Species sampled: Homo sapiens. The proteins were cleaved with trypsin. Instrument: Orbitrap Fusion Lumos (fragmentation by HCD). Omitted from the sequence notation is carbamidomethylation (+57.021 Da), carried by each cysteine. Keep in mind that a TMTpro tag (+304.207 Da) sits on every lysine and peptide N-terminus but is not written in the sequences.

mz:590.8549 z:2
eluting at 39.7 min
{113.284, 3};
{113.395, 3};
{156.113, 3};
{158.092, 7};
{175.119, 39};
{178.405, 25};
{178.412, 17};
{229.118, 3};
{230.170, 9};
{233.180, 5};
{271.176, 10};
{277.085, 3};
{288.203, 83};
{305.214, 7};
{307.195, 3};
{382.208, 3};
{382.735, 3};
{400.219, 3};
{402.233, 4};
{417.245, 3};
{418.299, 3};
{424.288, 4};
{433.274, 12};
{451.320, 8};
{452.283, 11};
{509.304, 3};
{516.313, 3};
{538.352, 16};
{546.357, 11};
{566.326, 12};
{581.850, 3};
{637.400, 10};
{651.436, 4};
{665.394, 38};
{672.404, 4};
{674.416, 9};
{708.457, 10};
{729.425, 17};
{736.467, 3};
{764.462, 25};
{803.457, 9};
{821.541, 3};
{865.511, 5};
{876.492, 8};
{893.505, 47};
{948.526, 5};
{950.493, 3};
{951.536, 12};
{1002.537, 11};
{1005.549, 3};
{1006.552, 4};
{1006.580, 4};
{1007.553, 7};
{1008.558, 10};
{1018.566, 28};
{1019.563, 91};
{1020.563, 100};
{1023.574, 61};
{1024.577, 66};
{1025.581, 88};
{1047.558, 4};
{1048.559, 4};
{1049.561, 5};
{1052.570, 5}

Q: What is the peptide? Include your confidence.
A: FGGVVELR
ID confidence: 99%

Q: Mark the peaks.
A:
288.203 → y2
893.505 → b6
175.119 → y1
665.394 → b4
764.462 → b5
729.425 → y7
566.326 → b3
452.283 → b1
271.176 → y2-NH3
637.400 → a4
305.214 → intact tag
158.092 → y1-NH3
865.511 → a6
424.288 → a1
672.404 → y6
1006.580 → b7
417.245 → y3
581.850 → prec-H2O^2+
509.304 → b2
400.219 → y3-NH3
736.467 → a5
516.313 → y4
Another precursor seems to contribute: QLQEM[+15.9949]LGLSK [z=3] - y1 451.320, y2 538.352, b2 546.357, y3 651.436, b3 674.416, y4 708.457, b4 803.457, y5 821.541, b5 950.493